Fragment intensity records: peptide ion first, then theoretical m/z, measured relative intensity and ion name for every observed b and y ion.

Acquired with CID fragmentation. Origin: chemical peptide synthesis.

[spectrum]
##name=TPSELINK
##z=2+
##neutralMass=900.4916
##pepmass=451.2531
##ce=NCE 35
# Ion m/z	Int.	Annotation
147.113	2	y1
199.108	20	b2
244.166	2	y4++
261.156	8	y2
286.140	1	b3
308.687	1	y5++
352.203	4	y6++
374.240	7	y3
400.729	100	y7++
415.182	4	b4
487.324	13	y4
528.266	5	b5
616.366	8	y5
641.350	6	b6
703.398	56	y6
755.393	3	b7
800.451	6	y7

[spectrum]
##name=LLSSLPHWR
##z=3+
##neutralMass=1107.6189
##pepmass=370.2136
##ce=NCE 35
# Ion m/z	Int.	Annotation
175.119	1	y1
181.103	1	y2++
227.175	11	b2
298.159	2	y4++
314.207	1	b3
354.701	1	y5++
361.198	3	y2
398.217	1	y6++
401.239	1	b4
441.733	100	y7++
467.761	1	b8++
498.257	7	y3
498.275	7	y8++
514.324	1	b5
595.310	2	y4
611.376	1	b6
708.394	1	y5
748.435	1	b7
795.426	1	y6

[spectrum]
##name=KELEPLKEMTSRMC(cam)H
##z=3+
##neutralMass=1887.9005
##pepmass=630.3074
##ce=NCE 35
# Ion m/z	Int.	Annotation
224.078	1	y3++
258.145	4	b2
299.166	1	b5++
302.128	1	y4++
316.107	2	y2
345.644	3	y5++
371.229	4	b3
396.168	2	y6++
447.148	3	y3
461.688	9	y7++
484.277	5	b8++
500.271	11	b4
526.210	7	y8++
549.797	2	b9++
590.257	8	y9++
600.321	4	b10++
603.249	41	y4
643.837	2	b11++
690.281	6	y5
695.325	56	y11++
710.408	7	b6
721.887	1	b12++
759.847	10	y12++
787.407	6	b13++
791.329	8	y6
816.389	72	y13++
838.503	5	b7
867.423	19	b14++
880.910	100	y14++
922.369	5	y7
967.546	2	b8
1051.412	4	y8
1098.586	1	b9
1179.507	1	y9
1199.634	1	b10
1292.591	1	y10
1389.644	1	y11